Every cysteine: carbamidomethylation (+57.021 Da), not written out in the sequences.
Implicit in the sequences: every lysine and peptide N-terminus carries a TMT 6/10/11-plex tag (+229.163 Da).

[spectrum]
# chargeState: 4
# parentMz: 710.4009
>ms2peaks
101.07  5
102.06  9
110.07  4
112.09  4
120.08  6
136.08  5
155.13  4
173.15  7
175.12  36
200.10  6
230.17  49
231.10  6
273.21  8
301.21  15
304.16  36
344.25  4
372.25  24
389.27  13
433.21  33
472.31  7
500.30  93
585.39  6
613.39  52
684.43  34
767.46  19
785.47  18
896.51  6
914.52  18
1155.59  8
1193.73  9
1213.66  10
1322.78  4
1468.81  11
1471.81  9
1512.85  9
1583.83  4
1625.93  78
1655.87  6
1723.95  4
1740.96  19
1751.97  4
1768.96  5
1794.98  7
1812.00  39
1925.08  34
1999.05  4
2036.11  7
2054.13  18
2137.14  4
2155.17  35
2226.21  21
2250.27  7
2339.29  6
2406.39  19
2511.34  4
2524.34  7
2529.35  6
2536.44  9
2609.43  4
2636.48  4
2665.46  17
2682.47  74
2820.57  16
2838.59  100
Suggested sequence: AAQLATEIADIKSKYDEER (confidence 99%)
Modifications: only the fixed ones | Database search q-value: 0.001 | Protein: Early endosome antigen 1 (EEA1, Q15075) | Protein's organism: Homo sapiens | Order not fixed by the main ion series: S13-D16
Matched peaks:
* 175.12 = y1
* 304.16 = y2
* 433.21 = y3
* 1155.59 = y7
* 1512.85 = y8
* 1625.93 = y9
* 1740.96 = y10
* 1812.00 = y11
* 1925.08 = y12
* 2054.13 = y13
* 2155.17 = y14
* 2226.21 = y15
* 2339.29 = y16
* 301.21 = b1
* 372.25 = b2
* 500.30 = b3
* 613.39 = b4
* 684.43 = b5
* 785.47 = b6
* 914.52 = b7
* 1213.66 = b10
* 2406.39 = b16
* 1794.98 = y11-NH3
* 2036.11 = y13-H2O
* 2137.14 = y14-H2O
* 767.46 = b6-H2O
* 896.51 = b7-H2O
* 273.21 = a1
* 344.25 = a2
* 472.31 = a3
* 585.39 = a4
* 2838.59 = p
* 200.10 = internal AQ
* 231.10 = internal TE
* 101.07 = imm Q
* 102.06 = imm E
* 112.09 = imm R-NH3
* 136.08 = imm Y
* 230.17 = tag ion

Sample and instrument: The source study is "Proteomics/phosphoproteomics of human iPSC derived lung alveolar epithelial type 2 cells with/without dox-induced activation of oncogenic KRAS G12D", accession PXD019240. This one is from Homo sapiens. Sample conditions: strain: iPSC line with NKX2-1 GFP and SFTPC tdTomato reporters; material: iPSC-derived alveolar epithelial type 2 cells; genotype: doxycycline-inducible KRAS G12D in AAVS1; extract: whole proteome; tmt mix: doxycycline vs vehicle. Digestion enzyme: trypsin. Mass spectrometer: Q Exactive HF-X. Where isotope peaks gave a fragment's charge, it was converted to its singly charged m/z.